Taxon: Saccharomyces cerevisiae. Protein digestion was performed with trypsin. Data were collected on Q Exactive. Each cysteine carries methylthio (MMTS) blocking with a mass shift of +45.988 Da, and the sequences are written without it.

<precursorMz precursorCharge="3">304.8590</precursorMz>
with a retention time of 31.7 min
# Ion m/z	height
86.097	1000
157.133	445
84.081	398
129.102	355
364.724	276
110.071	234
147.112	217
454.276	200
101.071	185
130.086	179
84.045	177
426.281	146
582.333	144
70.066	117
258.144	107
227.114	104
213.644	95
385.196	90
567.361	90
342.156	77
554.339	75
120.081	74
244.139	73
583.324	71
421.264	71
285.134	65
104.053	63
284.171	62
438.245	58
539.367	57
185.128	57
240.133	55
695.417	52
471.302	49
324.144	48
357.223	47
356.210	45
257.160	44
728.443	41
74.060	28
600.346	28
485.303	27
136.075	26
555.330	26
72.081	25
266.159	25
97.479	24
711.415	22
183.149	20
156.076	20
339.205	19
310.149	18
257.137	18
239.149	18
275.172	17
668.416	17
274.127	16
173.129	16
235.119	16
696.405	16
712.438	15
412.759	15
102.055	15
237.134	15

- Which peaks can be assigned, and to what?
  147.112 y1; 74.060 y1(2+); 275.172 y2; 485.303 y4; 728.443 y6; 364.724 y6(2+); 421.264 y7(2+); 185.128 b2; 129.102 y1-18; 130.086 y1-17; 257.160 y2-18; 258.144 y2-17; 711.415 y6-17; 356.210 y6-17(2+); 412.759 y7-17(2+); 157.133 a2; 244.139 internal-SR; 357.223 internal-LSR; 454.276 internal-LSRP; 70.066 immonium P; 84.045 immonium Q-17; 84.081 immonium K-17; 86.097 immonium L/I; 101.071 immonium Q

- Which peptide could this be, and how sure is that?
  ALSRPIQK
Conf.: almost certain, 99%
Competing matches: none found

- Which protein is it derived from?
  Histidine biosynthesis trifunctional protein (HIS4, P00815), residues 373 to 380.

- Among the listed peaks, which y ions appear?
  y1, y2, y4, y6 and y7.

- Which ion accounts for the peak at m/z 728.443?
  m/z 728.443 = y6; the last 6 residues (SRPIQK), charge 1+.